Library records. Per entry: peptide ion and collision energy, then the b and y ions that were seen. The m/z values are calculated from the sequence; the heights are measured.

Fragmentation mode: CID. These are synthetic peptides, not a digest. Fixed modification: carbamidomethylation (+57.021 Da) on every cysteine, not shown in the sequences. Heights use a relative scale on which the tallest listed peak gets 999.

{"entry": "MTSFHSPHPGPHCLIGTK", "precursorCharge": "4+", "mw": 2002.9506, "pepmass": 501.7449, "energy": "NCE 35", "peaks": [[147.113,18,"y1"],[153.095,2,"y3(2+)"],[233.095,181,"b2"],[248.160,20,"y2"],[266.179,12,"y5(2+)"],[305.182,60,"y3"],[309.138,17,"b8(3+)"],[309.169,17,"y8(3+)"],[320.127,12,"b3"],[328.176,39,"y9(3+)"],[341.489,17,"b9(3+)"],[346.147,509,"b6(2+)"],[346.194,509,"y6(2+)"],[360.496,54,"b10(3+)"],[360.527,54,"y10(3+)"],[392.847,46,"b11(3+)"],[394.673,14,"b7(2+)"],[406.213,77,"y11(3+)"],[418.266,147,"y4"],[463.203,289,"b8(2+)"],[463.250,289,"y8(2+)"],[467.575,171,"y13(3+)"],[491.761,240,"y9(2+)"],[491.877,240,"b13(3+)"],[511.729,10,"b9(2+)"],[513.261,270,"y14(3+)"],[529.571,98,"b14(3+)"],[531.350,145,"y5"],[540.287,999,"y10(2+)"],[562.284,108,"y15(3+)"],[567.266,34,"b15(3+)"],[586.273,214,"b16(3+)"],[588.766,40,"b11(2+)"],[604.255,67,"b5"],[608.816,70,"y11(2+)"],[657.296,339,"b12(2+)"],[657.343,339,"y12(2+)"],[691.287,200,"b6"],[691.381,200,"y6"],[700.859,168,"y13(2+)"],[769.388,99,"y14(2+)"],[788.340,18,"b7"],[793.853,24,"b14(2+)"],[828.440,6,"y7"],[842.922,35,"y15(2+)"],[886.438,5,"y16(2+)"],[925.398,44,"b8"],[925.492,44,"y8"],[929.430,1,"b17(2+)"],[982.514,5,"y9"],[1079.473,17,"b10"],[1079.567,17,"y10"],[1313.584,1,"b12"],[1313.678,1,"y12"]]}

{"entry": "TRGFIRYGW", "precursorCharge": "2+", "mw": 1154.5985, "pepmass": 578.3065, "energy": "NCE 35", "peaks": [[205.097,253,"y1"],[258.156,153,"b2"],[262.119,187,"y2"],[288.169,21,"b5(2+)"],[291.145,3,"y4(2+)"],[315.178,39,"b3"],[366.219,376,"b6(2+)"],[421.221,71,"y6(2+)"],[425.182,180,"y3"],[462.246,287,"b4"],[476.262,514,"b8(2+)"],[527.783,245,"y8(2+)"],[581.283,14,"y4"],[694.367,188,"y5"],[731.431,166,"b6"],[841.436,107,"y6"],[894.494,13,"b7"],[898.457,999,"y7"],[951.516,183,"b8"]]}

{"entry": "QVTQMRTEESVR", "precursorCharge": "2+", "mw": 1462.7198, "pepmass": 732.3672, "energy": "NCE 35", "peaks": [[228.134,31,"b2"],[274.187,54,"y2"],[329.182,45,"b3"],[361.219,645,"y3"],[423.219,12,"b7(2+)"],[438.730,44,"y7(2+)"],[457.241,52,"b4"],[490.262,850,"y4"],[504.251,25,"y8(2+)"],[568.280,180,"y9(2+)"],[588.281,60,"b5"],[595.777,37,"b10(2+)"],[618.804,145,"y10(2+)"],[619.305,226,"y5"],[645.311,42,"b11(2+)"],[668.338,503,"y11(2+)"],[720.352,575,"y6"],[744.382,85,"b6"],[845.430,73,"b7"],[876.453,58,"y7"],[974.472,877,"b8"],[1007.494,42,"y8"],[1103.515,999,"b9"],[1135.552,20,"y9"],[1190.547,92,"b10"],[1236.600,22,"y10"],[1289.615,394,"b11"]]}

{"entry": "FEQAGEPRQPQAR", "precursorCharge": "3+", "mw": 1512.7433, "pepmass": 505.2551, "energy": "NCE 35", "peaks": [[175.119,3,"y1"],[236.137,1,"y4(2+)"],[246.156,1,"y2"],[277.118,143,"b2"],[300.167,1,"y5(2+)"],[374.215,1,"y3"],[378.217,2,"y6(2+)"],[405.177,56,"b3"],[426.744,294,"y7(2+)"],[458.220,11,"b8(2+)"],[471.267,9,"y4"],[476.214,50,"b4"],[491.265,29,"y8(2+)"],[519.776,165,"y9(2+)"],[533.235,4,"b5"],[555.294,219,"y10(2+)"],[570.775,1,"b10(2+)"],[599.326,12,"y5"],[619.323,999,"y11(2+)"],[662.278,37,"b6"],[670.323,2,"b12(2+)"],[683.845,96,"y12(2+)"],[759.331,1,"b7"],[915.432,1,"b8"],[981.522,1,"y8"],[1043.490,1,"b9"]]}